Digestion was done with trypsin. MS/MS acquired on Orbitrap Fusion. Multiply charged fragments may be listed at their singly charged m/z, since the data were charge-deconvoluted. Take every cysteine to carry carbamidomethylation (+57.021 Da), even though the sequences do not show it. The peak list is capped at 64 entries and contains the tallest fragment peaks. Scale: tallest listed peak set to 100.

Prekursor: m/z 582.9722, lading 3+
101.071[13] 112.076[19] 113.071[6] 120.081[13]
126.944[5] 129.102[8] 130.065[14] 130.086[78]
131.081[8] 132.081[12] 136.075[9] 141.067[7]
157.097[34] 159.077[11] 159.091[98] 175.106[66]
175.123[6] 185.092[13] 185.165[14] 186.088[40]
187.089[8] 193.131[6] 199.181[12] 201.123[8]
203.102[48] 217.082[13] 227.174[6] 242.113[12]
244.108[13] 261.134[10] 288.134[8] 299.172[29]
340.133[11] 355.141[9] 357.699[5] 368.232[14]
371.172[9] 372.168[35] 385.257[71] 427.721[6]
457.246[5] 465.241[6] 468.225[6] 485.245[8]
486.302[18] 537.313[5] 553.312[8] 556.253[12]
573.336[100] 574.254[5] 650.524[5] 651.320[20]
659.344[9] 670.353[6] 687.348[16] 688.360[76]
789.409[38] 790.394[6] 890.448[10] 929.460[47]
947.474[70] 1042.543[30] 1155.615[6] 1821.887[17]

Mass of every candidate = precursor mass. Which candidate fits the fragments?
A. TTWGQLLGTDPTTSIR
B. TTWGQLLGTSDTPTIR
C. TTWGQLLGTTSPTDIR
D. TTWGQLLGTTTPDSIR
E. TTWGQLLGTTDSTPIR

Which one? E, TTWGQLLGTTDSTPIR.

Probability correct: 99%
Interpreted peaks: 385.26 = y3; 193.13 = y3^2; 486.30 = y4; 573.34 = y5; 688.36 = y6; 789.41 = y7; 890.45 = y8; 947.47 = y9; 203.10 = b2; 574.25 = b5; 687.35 = b6; 368.23 = y3-17; 670.35 = y6-18; 929.46 = y9-18; 465.24 = y9-18^2; 1042.54 = y10-18; 1155.62 = y11-18; 185.09 = b2-18; 371.17 = b3-18; 556.25 = b5-18; 175.11 = a2; 131.08 = internal GT-28; 141.07 = internal GT-18; 159.08 = internal GT; 186.09 = internal GQ; 199.18 = internal LL-28; 217.08 = internal TD; 227.17 = internal LL; 244.11 = internal WG; 288.13 = internal TW; 299.17 = internal GQL; 372.17 = internal WGQ; 101.07 = immonium Q; 159.09 = immonium W